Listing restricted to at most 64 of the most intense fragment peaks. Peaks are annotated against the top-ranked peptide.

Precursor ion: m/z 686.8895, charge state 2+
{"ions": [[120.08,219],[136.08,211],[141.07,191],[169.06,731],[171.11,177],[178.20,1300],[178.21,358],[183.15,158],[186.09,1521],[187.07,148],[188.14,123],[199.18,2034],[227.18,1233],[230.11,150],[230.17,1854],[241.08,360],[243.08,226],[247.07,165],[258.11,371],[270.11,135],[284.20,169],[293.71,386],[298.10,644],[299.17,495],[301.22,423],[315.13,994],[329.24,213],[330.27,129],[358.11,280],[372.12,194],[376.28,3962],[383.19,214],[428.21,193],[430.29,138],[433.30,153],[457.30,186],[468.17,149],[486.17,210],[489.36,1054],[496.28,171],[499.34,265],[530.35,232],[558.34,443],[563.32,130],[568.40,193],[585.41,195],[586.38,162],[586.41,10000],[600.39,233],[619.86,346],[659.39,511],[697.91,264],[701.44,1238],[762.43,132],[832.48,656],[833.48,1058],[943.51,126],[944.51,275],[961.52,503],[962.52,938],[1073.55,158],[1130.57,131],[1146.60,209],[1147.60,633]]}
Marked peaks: y1 +K(tmt) 376.28 | y2 +L 489.36 | y3 +P 586.41 | y4 +D 701.44 | y5 +M 832.48 | y6 +E 961.52 | y8 +GQ 1146.60 | b2 +LL 227.18 | b3 +G 284.20 | y3-H2O 568.40 | y6-H2O 943.51 | a2 199.18 | int(LG) 171.11 | int(GQ) 186.09 | int(QE-CO) 230.11 | int(MD) 247.07 | int(QE) 258.11 | int(LGQ) 299.17 | int(GQE) 315.13 | int(LGQE) 428.21 | cleaved tag 230.17
Top candidate: LLGQEMDPLK(tmt), near certain
Mods: a TMT 6/10/11-plex tag on K10 | Share of listed intensity explained: 66% | Cleavages seen: 8 of 9 | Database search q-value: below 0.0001 | From protein: Kynurenine--oxoglutarate transaminase 1 (Kyat1, Q8BTY1) | Residues: 83-92 | Taxon: Mus musculus

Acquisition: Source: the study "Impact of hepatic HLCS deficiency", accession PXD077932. Sample species: Mus musculus. The sample: run type: fraction series; material: liver; genotype: Hlcs floxed; time: 24 h fasted; tmt mix: eGFP-injected control and iCre-injected Hlcs liver knockout; fraction: 14. Protease: trypsin. Tandem mass spectra were obtained on Orbitrap Fusion Lumos by means of HCD fragmentation.